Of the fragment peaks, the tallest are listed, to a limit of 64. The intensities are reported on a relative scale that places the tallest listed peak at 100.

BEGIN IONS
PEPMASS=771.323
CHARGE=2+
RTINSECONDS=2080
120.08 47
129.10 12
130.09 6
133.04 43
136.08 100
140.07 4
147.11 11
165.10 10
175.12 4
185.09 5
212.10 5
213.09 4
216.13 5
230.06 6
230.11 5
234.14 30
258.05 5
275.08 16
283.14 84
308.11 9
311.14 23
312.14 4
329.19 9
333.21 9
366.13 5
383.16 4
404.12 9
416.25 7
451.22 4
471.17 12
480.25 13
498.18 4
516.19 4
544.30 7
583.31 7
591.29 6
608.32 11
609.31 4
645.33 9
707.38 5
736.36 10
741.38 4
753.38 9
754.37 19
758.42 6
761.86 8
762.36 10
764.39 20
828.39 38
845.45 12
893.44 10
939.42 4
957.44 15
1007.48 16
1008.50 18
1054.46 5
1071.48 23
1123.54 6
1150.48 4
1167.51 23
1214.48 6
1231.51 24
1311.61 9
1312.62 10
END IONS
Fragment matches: [(120.08, "immonium F"), (129.10, "y1-H2O"), (130.09, "y1-NH3"), (133.04, "immonium C(cam)"), (136.08, "immonium Y"), (147.11, "y1"), (216.13, "y2-H2O"), (234.14, "y2"), (275.08, "int C[+57.0215]N"), (283.14, "a2"), (308.11, "int FC[+57.0215]"), (311.14, "b2"), (333.21, "y3"), (404.12, "int C[+57.0215]NE"), (416.25, "y4-CH4SO"), (471.17, "b3"), (480.25, "y4"), (591.29, "y5-NH3"), (707.38, "y6-CH4SO"), (764.39, "y7-CH4SO"), (828.39, "y7"), (893.44, "y8-CH4SO"), (939.42, "y8-H2O"), (957.44, "y8"), (1007.48, "y9-CH4SO"), (1054.46, "y9-NH3"), (1071.48, "y9"), (1167.51, "y10-CH4SO"), (1214.48, "y10-NH3"), (1231.51, "y10")]
Sequences that fit:
  YFC[+57.0215]NEGYQM[+15.9949]VSK (prob. 99%)
Elemental formula: C67H96N16O22S2; Calculated mass: 1540.6327 Da; Intensity explained: 72%; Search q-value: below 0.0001; Taxon: Dicentrarchus labrax; Order not fixed by the main ion series: Y1-F2, G6-Q8

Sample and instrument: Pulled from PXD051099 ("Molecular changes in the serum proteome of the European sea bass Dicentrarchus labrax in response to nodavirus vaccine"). Source species: Dicentrarchus labrax. The sample: material: blood serum. The digestion used trypsin. Analysis was carried out on Orbitrap Exploris 480.